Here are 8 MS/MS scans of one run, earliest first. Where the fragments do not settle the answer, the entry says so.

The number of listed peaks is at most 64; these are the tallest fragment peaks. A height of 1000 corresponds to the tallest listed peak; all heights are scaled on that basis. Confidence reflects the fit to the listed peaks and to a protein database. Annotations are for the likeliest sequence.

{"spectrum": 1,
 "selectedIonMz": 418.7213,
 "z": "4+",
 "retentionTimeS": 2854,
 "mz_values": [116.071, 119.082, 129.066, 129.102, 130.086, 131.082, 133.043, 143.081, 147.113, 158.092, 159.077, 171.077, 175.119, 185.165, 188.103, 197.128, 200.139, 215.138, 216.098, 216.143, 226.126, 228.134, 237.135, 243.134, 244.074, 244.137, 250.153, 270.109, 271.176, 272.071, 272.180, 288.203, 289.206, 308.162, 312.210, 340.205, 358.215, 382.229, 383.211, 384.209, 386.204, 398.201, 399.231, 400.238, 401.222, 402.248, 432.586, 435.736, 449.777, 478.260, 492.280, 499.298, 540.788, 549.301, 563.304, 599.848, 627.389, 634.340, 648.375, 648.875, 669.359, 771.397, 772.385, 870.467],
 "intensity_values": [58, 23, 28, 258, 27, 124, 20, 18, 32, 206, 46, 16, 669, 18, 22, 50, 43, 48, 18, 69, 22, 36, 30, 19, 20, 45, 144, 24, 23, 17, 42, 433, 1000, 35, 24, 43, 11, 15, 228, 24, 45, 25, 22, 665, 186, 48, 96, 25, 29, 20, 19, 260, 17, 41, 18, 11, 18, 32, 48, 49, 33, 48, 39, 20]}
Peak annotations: 175.119: y1 +R | 288.203: y2 +L | 402.248: y4 +GG | 499.298: y5 +P | 250.153: y5(2+) | 627.389: y6 +K | 271.176: y8(3+) +AL | 449.777: y9(2+) +S | 599.848: y12(2+) +GDK | 400.238: y12(3+) | 648.375: y13(2+) +P | 432.586: y13(3+) | 216.098: b2 +NT | 158.092: y1-NH3 | 188.103: a2 | 131.082: internal-SA-CO | 159.077: internal-SA | 228.134: internal-GGL | 270.109: internal-PGD | 398.201: internal-PGDK | 133.043: imm C(cam) | 648.875: y13(2+) 13C
Suggested sequence: NTC(+57.02)PGDKSALKPGGLR at M+1 (99%)
Calculated monoisotopic mass: 1669.8570 Da; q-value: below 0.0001

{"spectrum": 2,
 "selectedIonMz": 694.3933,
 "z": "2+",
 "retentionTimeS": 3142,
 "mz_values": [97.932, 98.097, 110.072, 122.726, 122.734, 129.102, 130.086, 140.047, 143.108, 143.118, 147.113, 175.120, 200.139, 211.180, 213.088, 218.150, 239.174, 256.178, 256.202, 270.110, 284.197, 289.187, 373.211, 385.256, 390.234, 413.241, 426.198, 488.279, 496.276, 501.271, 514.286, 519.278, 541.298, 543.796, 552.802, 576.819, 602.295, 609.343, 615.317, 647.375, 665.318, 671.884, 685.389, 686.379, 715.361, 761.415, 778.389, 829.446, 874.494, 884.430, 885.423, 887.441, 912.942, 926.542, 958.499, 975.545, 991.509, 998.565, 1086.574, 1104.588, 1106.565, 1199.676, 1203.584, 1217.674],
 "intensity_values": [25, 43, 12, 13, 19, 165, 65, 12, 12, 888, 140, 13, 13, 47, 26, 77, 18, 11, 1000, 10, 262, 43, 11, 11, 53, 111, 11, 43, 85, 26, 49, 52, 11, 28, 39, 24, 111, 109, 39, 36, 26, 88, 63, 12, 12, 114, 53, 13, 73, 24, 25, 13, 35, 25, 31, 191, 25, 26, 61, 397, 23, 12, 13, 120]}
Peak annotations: 147.113: y1 +K | 218.150: y2 +A | 289.187: y3 +A | 390.234: y4 +T | 519.278: y5 +E | 647.375: y6 +K | 761.415: y7 +N | 874.494: y8 +I | 975.545: y9 +T | 488.279: y9(2+) | 1104.588: y10 +E | 552.802: y10(2+) | 1217.674: y11 +L | 609.343: y11(2+) | 284.197: b2 +(+57.02)-LL | 413.241: b3 +E | 514.286: b4 +T | 998.565: b8 | 129.102: y1-H2O | 130.086: y1-NH3 | 200.139: y2-H2O | 373.211: y4-NH3 | 501.271: y5-H2O | 1086.574: y10-H2O | 543.796: y10-H2O(2+) | 1199.676: y11-H2O | 496.276: b4-H2O | 541.298: b9-H2O(2+) | 576.819: b10-H2O(2+) | 143.118: a1 | 256.202: a2 | 685.389: precursor-H2O(2+)
Suggested sequence: (+57.02)-LLETINKETAAK (80%)

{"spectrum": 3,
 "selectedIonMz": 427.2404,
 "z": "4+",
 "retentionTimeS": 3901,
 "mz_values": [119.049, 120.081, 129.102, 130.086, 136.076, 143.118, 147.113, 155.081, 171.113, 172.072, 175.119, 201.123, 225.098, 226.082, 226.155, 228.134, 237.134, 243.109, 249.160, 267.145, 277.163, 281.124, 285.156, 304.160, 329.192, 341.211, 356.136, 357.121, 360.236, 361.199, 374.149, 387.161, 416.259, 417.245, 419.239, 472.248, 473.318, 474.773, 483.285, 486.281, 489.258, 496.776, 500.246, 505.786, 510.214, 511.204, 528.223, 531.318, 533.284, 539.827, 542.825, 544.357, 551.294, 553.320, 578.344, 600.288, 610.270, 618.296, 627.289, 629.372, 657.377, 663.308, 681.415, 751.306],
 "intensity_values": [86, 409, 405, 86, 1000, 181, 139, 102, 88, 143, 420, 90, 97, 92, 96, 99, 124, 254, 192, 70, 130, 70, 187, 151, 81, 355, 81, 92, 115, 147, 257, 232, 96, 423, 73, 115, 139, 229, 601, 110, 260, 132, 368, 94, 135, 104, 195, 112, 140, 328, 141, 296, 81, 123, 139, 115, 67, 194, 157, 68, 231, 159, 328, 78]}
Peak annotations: 147.113: y1 +K | 360.236: y3 +GR | 473.318: y4 +L | 544.357: y5 +A | 681.415: y6 +H | 341.211: y6(2+) | 483.285: y9(2+) +NGI | 539.827: y10(2+) +I | 243.109: b2 +QN | 374.149: b3 +M | 528.223: b5 +PG | 627.289: b6 +V | 129.102: y1-H2O | 130.086: y1-NH3 | 474.773: y9-NH3(2+) | 531.318: y10-NH3(2+) | 225.098: b2-H2O | 226.082: b2-NH3 | 356.136: b3-H2O | 357.121: b3-NH3 | 510.214: b5-H2O | 610.270: b6-NH3 | 285.156: internal-ING
Suggested sequence: QNMPGVINGIHALGRK at M+1 (99%)
Calculated monoisotopic mass: 1703.9253 Da; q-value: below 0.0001; Source protein: Transgelin (NEMVEDRAFT_v1g161196, A7RPC0)

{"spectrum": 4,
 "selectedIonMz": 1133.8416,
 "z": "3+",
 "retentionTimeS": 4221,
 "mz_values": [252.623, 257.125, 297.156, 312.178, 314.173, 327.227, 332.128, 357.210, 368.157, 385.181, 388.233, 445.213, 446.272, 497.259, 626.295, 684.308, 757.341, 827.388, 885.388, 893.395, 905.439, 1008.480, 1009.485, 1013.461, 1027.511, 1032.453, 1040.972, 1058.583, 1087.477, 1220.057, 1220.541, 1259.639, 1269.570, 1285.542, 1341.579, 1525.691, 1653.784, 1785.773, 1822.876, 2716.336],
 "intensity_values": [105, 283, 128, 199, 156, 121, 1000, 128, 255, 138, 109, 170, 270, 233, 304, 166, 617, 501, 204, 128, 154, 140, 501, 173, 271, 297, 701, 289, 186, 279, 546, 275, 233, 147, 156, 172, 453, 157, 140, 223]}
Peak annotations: 312.178: y2 +HR | 497.259: y4 +NA | 626.295: y5 +E | 757.341: y6 +M | 885.388: y7 +Q | 1013.461: y8 +Q | 1269.570: y10 +QQ | 1525.691: y12 +QQ | 827.388: y13(2+) +Q | 1040.972: y17(2+) | 332.128: b3 +MAE | 445.213: b4 +L | 1032.453: y17-NH3(2+) | 684.308: b6-NH3 | 257.125: internal-QQ | 297.156: internal-PAQ | 314.173: internal-AEL | 385.181: internal-QQQ
Suggested sequence: MAELQQQMGGQDPAQMQQQQQQQMENAHR at M+2 (75%) or MAELQQQMGGQ(+0.98)DPAQMQQQQQQQMENAHR at M+1 (5%)
The extra dalton could be deamidation or an isotope peak.
Source protein: Programmed cell death protein 5 (NEMVEDRAFT_v1g165764, A7S2W2)

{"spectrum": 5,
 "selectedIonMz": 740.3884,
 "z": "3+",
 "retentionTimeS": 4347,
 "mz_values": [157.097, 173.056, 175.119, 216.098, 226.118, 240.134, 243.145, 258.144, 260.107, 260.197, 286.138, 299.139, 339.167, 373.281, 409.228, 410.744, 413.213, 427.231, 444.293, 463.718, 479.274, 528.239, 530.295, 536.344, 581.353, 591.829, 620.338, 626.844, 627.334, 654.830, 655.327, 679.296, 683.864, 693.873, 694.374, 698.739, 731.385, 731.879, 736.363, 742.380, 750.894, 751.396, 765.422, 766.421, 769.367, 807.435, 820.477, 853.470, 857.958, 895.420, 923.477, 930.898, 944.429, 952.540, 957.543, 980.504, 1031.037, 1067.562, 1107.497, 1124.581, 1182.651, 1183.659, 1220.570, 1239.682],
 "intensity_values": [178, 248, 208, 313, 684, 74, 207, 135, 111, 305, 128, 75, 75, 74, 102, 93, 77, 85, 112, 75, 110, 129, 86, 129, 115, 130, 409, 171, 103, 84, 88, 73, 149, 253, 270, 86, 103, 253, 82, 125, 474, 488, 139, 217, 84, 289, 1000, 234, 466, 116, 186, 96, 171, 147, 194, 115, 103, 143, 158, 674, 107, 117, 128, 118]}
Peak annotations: 175.119: y1 +R | 444.293: y4 +GVL | 581.353: y5 +H | 820.477: y8 +PAA | 410.744: y8(2+) | 957.543: y9 +H | 479.274: y9(2+) | 1182.651: y11 +PQ | 591.829: y11(2+) | 1239.682: y12 +G | 620.338: y12(2+) | 693.873: y13(2+) +F | 750.894: y14(2+) +N | 807.435: y15(2+) +I | 857.958: y16(2+) +T | 923.477: y17(2+) +M | 980.504: y18(2+) +N | 1031.037: y19(2+) +T | 157.097: b2 +GV | 258.144: b3 +T | 742.380: y14-NH3(2+) | 240.134: b3-H2O | 216.098: internal-TN | 226.118: internal-PQ | 694.374: y13(2+) 13C | 751.396: y14(2+) 13C | 1183.659: y11 13C
Suggested sequence: GVTNMTINFGPQHPAAHGVLR at M+2 (99%)
Calculated monoisotopic mass: 2216.1273 Da; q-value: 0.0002; Source protein: Complex I-49kD (NEMVEDRAFT_v1g110807, A7SAD2)

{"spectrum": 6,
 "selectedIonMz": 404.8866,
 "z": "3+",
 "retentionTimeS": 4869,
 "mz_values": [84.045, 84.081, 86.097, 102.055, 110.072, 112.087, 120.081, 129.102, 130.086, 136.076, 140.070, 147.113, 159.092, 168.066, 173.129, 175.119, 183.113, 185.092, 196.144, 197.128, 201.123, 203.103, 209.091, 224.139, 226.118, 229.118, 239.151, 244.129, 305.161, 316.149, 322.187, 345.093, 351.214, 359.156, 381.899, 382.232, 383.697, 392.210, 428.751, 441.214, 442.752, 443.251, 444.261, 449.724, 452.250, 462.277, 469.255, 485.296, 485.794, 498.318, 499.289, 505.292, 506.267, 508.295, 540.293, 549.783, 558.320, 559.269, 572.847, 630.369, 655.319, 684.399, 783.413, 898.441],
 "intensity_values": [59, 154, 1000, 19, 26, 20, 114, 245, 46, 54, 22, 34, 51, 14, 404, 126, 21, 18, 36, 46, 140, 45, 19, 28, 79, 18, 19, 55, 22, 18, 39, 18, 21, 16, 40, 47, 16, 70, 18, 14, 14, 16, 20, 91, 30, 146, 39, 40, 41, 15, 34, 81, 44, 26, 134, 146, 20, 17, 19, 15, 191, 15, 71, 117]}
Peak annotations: 175.119: y1 +R | 322.187: y2 +F | 469.255: y3 +F | 540.293: y4 +A | 655.319: y5 +D | 783.413: y6 +K | 392.210: y6(2+) | 898.441: y7 +D | 449.724: y7(2+) | 506.267: y8(2+) +L | 549.783: y9(2+) +S | 201.123: b2 +IS | 305.161: y2-NH3 | 383.697: y6-NH3(2+) | 441.214: y7-NH3(2+) | 183.113: b2-H2O | 173.129: a2 | 229.118: internal-LD | 244.129: internal-DK | 316.149: internal-SLD | 359.156: internal-DKD | 84.081: imm K-NH3 | 86.097: imm L/I | 112.087: imm R-NH3 | 120.081: imm F
Suggested sequence: ISLDKDAFFR at M+1 (99%)
Calculated monoisotopic mass: 1210.6346 Da; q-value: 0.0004; Source protein: FACT complex subunit (NEMVEDRAFT_v1g247576, A7SV15)

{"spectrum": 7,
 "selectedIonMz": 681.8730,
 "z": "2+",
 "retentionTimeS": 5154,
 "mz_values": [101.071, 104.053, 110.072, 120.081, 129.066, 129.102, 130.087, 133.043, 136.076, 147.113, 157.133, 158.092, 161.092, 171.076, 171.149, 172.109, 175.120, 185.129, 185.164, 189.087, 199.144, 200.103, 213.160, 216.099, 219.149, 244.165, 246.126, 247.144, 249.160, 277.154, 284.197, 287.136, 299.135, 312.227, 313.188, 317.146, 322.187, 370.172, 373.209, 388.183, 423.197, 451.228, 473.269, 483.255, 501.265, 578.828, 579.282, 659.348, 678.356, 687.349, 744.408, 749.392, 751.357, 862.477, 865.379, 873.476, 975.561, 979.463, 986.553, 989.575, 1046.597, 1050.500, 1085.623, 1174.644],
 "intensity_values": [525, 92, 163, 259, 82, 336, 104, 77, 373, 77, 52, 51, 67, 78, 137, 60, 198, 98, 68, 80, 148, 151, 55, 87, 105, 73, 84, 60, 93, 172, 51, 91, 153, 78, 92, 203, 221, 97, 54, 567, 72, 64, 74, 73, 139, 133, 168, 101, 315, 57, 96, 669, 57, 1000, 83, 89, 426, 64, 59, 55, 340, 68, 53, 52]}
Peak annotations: 175.120: y1 +R | 322.187: y2 +F | 451.228: y3 +E | 579.282: y4 +Q | 678.356: y5 +V | 749.392: y6 +A | 862.477: y7 +L | 975.561: y8 +I | 1046.597: y9 +A | 1174.644: y10 +Q | 189.087: b2 +TS | 317.146: b3 +Q | 388.183: b4 +A | 501.265: b5 +I | 158.092: y1-NH3 | 578.828: y10-H2O(2+) | 171.076: b2-H2O | 299.135: b3-H2O | 370.172: b4-H2O | 483.255: b5-H2O | 161.092: a2 | 473.269: a5 | 157.133: internal-AI-CO | 172.109: internal-QA-CO | 185.129: internal-AI | 200.103: internal-QA | 216.099: internal-SQ | 284.197: internal-LAV | 287.136: internal-SQA | 313.188: internal-QAI | 101.071: imm Q | 120.081: imm F
Suggested sequence: TSQAILAVQEFR (75%)

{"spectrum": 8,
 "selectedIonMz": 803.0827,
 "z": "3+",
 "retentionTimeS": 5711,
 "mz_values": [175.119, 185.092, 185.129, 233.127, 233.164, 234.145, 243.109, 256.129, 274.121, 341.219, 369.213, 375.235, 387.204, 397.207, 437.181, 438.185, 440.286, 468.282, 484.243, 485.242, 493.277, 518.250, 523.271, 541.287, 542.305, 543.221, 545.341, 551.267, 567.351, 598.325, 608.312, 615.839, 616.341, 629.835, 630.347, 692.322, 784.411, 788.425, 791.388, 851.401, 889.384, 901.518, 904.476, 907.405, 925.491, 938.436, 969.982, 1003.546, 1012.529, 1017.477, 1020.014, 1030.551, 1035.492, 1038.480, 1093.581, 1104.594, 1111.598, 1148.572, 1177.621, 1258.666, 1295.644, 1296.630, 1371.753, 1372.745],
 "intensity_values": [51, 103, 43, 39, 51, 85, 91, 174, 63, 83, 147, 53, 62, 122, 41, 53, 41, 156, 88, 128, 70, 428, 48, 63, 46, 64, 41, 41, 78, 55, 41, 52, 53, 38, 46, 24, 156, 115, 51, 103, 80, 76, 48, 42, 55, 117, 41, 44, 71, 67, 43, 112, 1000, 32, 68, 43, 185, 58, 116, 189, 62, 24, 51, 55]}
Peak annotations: 493.277: y4 | 608.312: y5 +D | 851.401: y7 +GW | 938.436: y8 +S | 1035.492: y9 +P | 518.250: y9(2+) | 1148.572: y10 +I | 1295.644: y11 +F | 969.982: y17(2+) | 185.092: b2 +SP | 256.129: b3 +A | 369.213: b4 +L | 468.282: b5 +V | 567.351: b6 +V | 925.491: b9 +DKD | 1012.529: b10 +S | 1111.598: b11 +V | 1258.666: b12 +F | 629.835: b12(2+) | 1371.753: b13 +I | 1017.477: y9-H2O | 1093.581: b11-H2O | 341.219: a4 | 440.286: a5 | 185.129: internal-AL | 543.221: internal-PSGWD | 1372.745: b13 13C
Suggested sequence: SPALVVDKDSVFIPSGWDSMKK at M+1 (99%)
Calculated monoisotopic mass: 2405.2301 Da; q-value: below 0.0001; Source protein: Dynein light intermediate chain (NEMVEDRAFT_v1g40628, A7RRH9)

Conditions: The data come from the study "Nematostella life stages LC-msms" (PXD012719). In terms of species, the sample is from Nematostella vectensis. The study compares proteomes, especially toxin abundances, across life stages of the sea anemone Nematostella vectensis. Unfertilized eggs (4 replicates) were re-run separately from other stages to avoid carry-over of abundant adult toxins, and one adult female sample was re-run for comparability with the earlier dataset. Proteins were subjected to digestion with trypsin. MS/MS on Q Exactive, fragmentation by HCD.